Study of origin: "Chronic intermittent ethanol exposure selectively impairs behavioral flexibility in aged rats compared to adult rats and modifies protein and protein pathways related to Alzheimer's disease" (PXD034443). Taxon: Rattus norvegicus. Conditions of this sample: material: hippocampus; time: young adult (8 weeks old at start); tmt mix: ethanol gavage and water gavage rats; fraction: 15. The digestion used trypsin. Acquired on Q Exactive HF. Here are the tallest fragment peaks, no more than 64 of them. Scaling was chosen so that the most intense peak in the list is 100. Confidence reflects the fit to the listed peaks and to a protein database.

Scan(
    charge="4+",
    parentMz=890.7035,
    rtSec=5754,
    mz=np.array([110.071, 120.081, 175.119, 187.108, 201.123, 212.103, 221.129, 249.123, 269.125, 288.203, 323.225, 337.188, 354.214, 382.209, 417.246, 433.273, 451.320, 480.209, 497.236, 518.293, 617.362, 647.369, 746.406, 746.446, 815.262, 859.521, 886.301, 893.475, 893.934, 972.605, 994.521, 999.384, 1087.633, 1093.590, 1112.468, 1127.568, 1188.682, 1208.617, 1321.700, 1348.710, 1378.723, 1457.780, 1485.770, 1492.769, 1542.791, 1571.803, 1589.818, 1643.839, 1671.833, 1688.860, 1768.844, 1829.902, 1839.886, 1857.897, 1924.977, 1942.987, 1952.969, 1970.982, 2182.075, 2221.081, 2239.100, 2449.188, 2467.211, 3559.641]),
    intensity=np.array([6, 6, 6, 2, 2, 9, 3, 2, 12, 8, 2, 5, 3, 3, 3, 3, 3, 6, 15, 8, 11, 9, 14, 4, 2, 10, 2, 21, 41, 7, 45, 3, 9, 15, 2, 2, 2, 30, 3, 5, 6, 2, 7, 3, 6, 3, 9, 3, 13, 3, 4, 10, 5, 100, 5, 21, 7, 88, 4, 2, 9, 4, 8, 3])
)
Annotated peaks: 1857.897 b14 | 1970.982 b15 | 994.521 y8 | 893.934 b13(2+) | 1208.617 y10 | 1942.987 a15 | 893.475 y7 | 1093.590 y9 | 497.236 internal PNGLD | 746.406 y6 | 1671.833 b12 | 269.125 internal PNG | 617.362 y5 | 859.521 b5 | 1829.902 a14 | 1087.633 b7 | 1589.818 y14 | 2239.100 b18 | 647.369 b3 | 212.103 internal PN | 2467.211 b20 | 518.293 y4 | 288.203 y2 | 1952.969 b15-H2O | 1485.770 b10 | 972.605 b6 | 120.081 imm. F | 1542.791 b11 | 175.119 y1 | 1378.723 y12 | 110.071 imm. H | 1839.886 b14-H2O | 1348.710 b9 | 2182.075 b17 | 1768.844 b13-H2O | 2449.188 b20-H2O | 433.273 b1 | 1643.839 a12 | 1321.700 y11 | 382.209 internal LPNG | 221.129 internal TF-CO | 1492.769 y13 | 1571.803 y14-H2O | 417.246 y3 | 1188.682 b8 | 1457.780 a10 | 249.123 internal TF | 2221.081 b18-H2O | 201.123 internal VT
First choice: [+304.2071]-QVDVLIDTC[+57.0215]HGEDALPNGLDVTFEVTELR, probability 0.99
PTMs: a TMTpro tag on the N-terminus and carbamidomethylation on C9; Calculated mass: 3558.7837 Da; Error: +0.3 ppm; Matched intensity: 93%; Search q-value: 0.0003; Source protein: Sorting and assembly machinery component 50 homolog (Samm50, Q6AXV4); Protein's organism: Rattus norvegicus; Measured neutral mass: 3558.785 Da